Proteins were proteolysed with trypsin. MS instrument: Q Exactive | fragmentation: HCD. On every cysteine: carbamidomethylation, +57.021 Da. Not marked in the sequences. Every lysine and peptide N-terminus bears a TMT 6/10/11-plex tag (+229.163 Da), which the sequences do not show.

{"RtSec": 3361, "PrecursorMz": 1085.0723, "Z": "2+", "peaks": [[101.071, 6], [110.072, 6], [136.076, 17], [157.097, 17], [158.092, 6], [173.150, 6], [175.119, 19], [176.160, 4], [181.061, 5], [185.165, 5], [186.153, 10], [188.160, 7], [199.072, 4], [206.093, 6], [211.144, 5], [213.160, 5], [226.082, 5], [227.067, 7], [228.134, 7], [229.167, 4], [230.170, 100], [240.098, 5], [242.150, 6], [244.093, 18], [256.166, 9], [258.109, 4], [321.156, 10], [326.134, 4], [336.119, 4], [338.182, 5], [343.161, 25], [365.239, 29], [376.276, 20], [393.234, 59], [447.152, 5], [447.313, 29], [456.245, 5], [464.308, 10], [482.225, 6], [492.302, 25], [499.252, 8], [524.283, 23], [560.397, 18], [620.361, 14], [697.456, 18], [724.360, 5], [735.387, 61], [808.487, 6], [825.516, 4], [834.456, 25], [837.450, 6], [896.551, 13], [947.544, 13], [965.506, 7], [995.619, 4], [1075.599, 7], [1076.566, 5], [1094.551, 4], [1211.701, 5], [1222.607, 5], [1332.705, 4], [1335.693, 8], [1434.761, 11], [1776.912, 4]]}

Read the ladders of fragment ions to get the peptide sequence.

The neutral mass is 2168.130 Da for the 2+ precursor at m/z 1085.0723.

The y series is read from the C-terminus and starts from water plus a proton (19.018):
y1 175.119: +156.101 = R
y2 338.182: +163.063 = Y
y4 524.283: +186.101 = tentatively S + V, order unknown
y6 724.360: +200.077 = tentatively A + E, order unknown
y7 837.450: +113.090 = L/I
y8 965.506: +128.056 = Q
y9 1094.551: +129.045 = E
y10 1222.607: +128.056 = Q
y11 1335.693: +113.086 = L/I
y12 1434.761: +99.068 = V
y(n) 1776.912: +342.151 = unidentified residues
How far from the last y ion to MH+? 392.23 = Y with the terminal +229.16

From a start of one proton (1.007), the b ions read from the N-terminal end:
b1 393.234: +392.227 = Y with the terminal +229.16
b2 492.302: +99.068 = V
b3 620.361: +128.059 = Q
b4 735.387: +115.026 = D
b5 834.456: +99.069 = V
b6 947.544: +113.088 = L/I
b7 1075.599: +128.055 = Q
b9 1332.705: +257.106 = tentatively A + W, or E + Q, order unknown

Together the steps give YVQDVLQEQL[200.077 Da][186.101 Da]YR, with each open stretch written as its mass. L stands for leucine or isoleucine, which have the same mass.

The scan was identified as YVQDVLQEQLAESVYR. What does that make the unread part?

200.077 Da is AE, whose residues add up to 200.080.
186.101 Da is SV, whose residues add up to 186.100.
Total: 2168.132 Da calculated, 2168.130 Da from the precursor.

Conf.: very high
Peak assignments: 101.071 (imm. Q), 136.076 (imm. Y), 158.092 (y1-NH3), 175.119 (y1), 185.165 (internal-VL-CO), 213.160 (internal-VL), 228.134 (internal-VQ), 230.170 (cleaved tag), 240.098 (internal-QE-H2O), 242.150 (internal-LQ), 244.093 (internal-QD), 258.109 (internal-QE), 321.156 (y2-NH3), 338.182 (y2), 343.161 (internal-VQD), 365.239 (a1), 393.234 (b1), 456.245 (internal-QDVL), 464.308 (a2), 492.302 (b2), 499.252 (internal-LQEQ), 524.283 (y4), 620.361 (b3), 724.360 (y6), 735.387 (b4), 834.456 (b5), 837.450 (y7), 947.544 (b6), 965.506 (y8), 1075.599 (b7), 1076.566 (prec-NH3 2+), 1094.551 (y9), 1222.607 (y10), 1332.705 (b9), 1335.693 (y11), 1434.761 (y12), 1776.912 (y15)